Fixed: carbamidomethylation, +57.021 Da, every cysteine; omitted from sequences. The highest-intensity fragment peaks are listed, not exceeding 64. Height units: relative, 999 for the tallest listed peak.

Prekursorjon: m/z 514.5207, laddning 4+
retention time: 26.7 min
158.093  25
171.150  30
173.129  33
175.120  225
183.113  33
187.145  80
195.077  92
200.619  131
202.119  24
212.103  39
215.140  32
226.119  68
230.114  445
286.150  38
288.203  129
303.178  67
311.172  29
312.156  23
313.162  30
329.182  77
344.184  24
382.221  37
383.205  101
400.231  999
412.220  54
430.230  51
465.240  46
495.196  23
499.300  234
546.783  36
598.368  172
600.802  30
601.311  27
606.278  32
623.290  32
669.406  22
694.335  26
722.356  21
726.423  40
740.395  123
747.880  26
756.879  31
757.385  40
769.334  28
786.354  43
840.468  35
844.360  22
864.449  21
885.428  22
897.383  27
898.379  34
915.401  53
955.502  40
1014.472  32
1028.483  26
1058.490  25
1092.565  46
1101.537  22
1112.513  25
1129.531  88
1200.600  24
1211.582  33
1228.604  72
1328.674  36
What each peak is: y1 +R = 175.120; y2 +Q = 303.178; y3 +P = 400.231; y3(2+) = 200.619; y4 +V = 499.300; y5 +V = 598.368; y6 +A = 669.406; y7 +G = 726.423; y8 +N = 840.468; y9 +D = 955.502; y10 +H = 1092.565; y10(2+) = 546.783; y13(2+) +EYK = 756.879; b2 +TQ = 230.114; b3 +V = 329.182; b4 +T = 430.230; y1-17 = 158.093; y2-17 = 286.150; y3-18 = 382.221; y3-17 = 383.205; y13-18(2+) = 747.880; b2-18 = 212.103; b3-18 = 311.172; b3-17 = 312.156; b4-18 = 412.220; a2 = 202.119; internal TI-28 = 187.145; internal TI = 215.140; internal PQ = 226.119; internal TIE = 344.184; y13(2+)+i = 757.385
Top hit: TQVTIEYKHDNGAVVPQR
Reliability: confident, 99%
Modified residues: none | Monoisotopic mass: 2054.0545 Da | Mass error: -0.4 ppm | Cleavages seen: 14 of 17 | Protein: S-adenosylmethionine synthase (FUG_LOCUS431796, A0A4U9FA55) | Organism: Gibberella zeae | Measured neutral mass: 2054.054 Da | Stretches of unproven order: T1-Q2, E6-K8

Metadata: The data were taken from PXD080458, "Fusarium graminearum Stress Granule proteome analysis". This one is from Fusarium graminearum. The peptides come from proteins digested with trypsin. Analysis was carried out on Q Exactive.